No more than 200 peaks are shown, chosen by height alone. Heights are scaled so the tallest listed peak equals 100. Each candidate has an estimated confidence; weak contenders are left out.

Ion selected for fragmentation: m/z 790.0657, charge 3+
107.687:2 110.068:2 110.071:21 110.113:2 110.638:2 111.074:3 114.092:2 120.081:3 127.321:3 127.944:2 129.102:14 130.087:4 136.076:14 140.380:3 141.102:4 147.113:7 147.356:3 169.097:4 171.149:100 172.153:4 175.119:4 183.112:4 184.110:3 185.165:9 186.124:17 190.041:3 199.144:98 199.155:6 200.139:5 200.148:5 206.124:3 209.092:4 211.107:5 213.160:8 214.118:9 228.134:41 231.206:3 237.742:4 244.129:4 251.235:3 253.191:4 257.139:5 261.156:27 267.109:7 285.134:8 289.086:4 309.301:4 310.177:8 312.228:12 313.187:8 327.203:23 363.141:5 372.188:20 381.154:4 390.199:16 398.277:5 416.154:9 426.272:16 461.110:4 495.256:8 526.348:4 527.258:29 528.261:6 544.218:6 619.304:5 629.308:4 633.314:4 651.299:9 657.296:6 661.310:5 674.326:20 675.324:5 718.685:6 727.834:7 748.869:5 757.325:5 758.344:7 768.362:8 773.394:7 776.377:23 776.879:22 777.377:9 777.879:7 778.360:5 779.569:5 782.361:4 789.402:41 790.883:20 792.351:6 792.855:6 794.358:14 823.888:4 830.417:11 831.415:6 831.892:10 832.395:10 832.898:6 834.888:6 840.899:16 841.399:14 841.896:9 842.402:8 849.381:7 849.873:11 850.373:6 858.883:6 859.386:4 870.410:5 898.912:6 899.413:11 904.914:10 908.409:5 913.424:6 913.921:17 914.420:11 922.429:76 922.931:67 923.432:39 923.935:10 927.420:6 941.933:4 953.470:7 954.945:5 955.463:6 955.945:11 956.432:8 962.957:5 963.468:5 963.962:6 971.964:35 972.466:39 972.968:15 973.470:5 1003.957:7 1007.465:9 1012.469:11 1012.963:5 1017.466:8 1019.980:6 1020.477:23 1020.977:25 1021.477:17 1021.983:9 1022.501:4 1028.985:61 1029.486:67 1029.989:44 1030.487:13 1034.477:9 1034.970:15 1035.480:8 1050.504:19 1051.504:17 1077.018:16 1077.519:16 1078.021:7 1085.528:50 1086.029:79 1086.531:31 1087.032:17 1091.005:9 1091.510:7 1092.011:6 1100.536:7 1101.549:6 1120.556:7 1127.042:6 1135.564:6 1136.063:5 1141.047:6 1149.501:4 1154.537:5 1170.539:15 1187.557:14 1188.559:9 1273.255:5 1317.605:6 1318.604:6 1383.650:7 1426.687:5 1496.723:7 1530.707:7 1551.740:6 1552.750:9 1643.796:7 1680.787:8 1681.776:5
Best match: VVINVYEGH(cam)LHGYGVFHENK, probability 0.70
Measured neutral mass: 2367.175 Da
Fragment annotation:
* 110.071 = imm(H)
* 111.074 = imm(H) 13C
* 120.081 = imm(F)
* 129.102 = y1-H2O
* 130.087 = y1-NH3
* 136.076 = imm(Y)
* 147.113 = y1
* 171.149 = a2
* 172.153 = a2 13C
* 185.165 = int(VI-CO)
* 186.124 = int(NV-CO)
* 199.144 = b2
* 200.139 = int(IN-CO)
* 200.148 = b2 13C
* 213.160 = int(VI)
* 214.118 = int(NV)
* 228.134 = int(IN)
* 244.129 = y2-NH3
* 257.139 = int(FH-CO)
* 261.156 = y2
* 267.109 = int(HE)
* 285.134 = int(FH)
* 312.228 = b3
* 327.203 = int(VIN)
* 363.141 = int(EGH(cam)-H2O)
* 372.188 = y3-H2O
* 381.154 = int(EGH(cam))
* 390.199 = y3
* 398.277 = a4
* 426.272 = b4
* 527.258 = y4
* 528.261 = y4 13C
* 544.218 = int(YEGH(cam))
* 657.296 = y5-NH3
* 674.326 = y5
* 675.324 = y5 13C
* 773.394 = y6
* 776.377 = y13^2
* 776.879 = y13^2 13C
* 777.377 = y13^2 13C2
* 777.879 = y13^2 13C3
* 830.417 = y7
* 831.415 = y7 13C
* 831.892 = y14-H2O^2
* 832.395 = y14-H2O^2 13C
* 832.898 = y14-H2O^2 13C2
* 840.899 = y14^2
* 841.399 = y14^2 13C
* 841.896 = y14^2 13C2
* 842.402 = y14^2 13C3
* 913.424 = y15-H2O^2
* 913.921 = y15-NH3^2
* 914.420 = y15-NH3^2 13C
* 922.429 = y15^2
* 922.931 = y15^2 13C
* 923.432 = y15^2 13C2
* 923.935 = y15^2 13C3
* 962.957 = y16-H2O^2
* 971.964 = y16^2
* 972.466 = y16^2 13C
* 972.968 = y16^2 13C2
* 973.470 = y16^2 13C3
* 1019.980 = y17-H2O^2
* 1020.477 = y17-NH3^2
* 1020.977 = y17-NH3^2 13C
* 1021.477 = y17-NH3^2 13C2
* 1021.983 = y17-NH3^2 13C3
* 1028.985 = y17^2
* 1029.486 = y17^2 13C
* 1029.989 = y17^2 13C2
* 1030.487 = y17^2 13C3
* 1050.504 = y9
* 1051.504 = y9 13C
* 1077.018 = y18-NH3^2
* 1077.519 = y18-NH3^2 13C
* 1078.021 = y18-NH3^2 13C2
* 1085.528 = y18^2
* 1086.029 = y18^2 13C
* 1086.531 = y18^2 13C2
* 1087.032 = y18^2 13C3
* 1170.539 = y10-NH3
* 1187.557 = y10
* 1188.559 = y10 13C
* 1551.740 = y13
* 1552.750 = y13 13C
* 1680.787 = y14

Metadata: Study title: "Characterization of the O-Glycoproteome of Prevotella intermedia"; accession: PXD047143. In terms of species, the sample is from Prevotella intermedia ATCC 25611 = DSM 20706. Sample conditions: strain: ATCC 25611. Enzymatic digestion was performed using trypsin. Instrument | Orbitrap Fusion Lumos.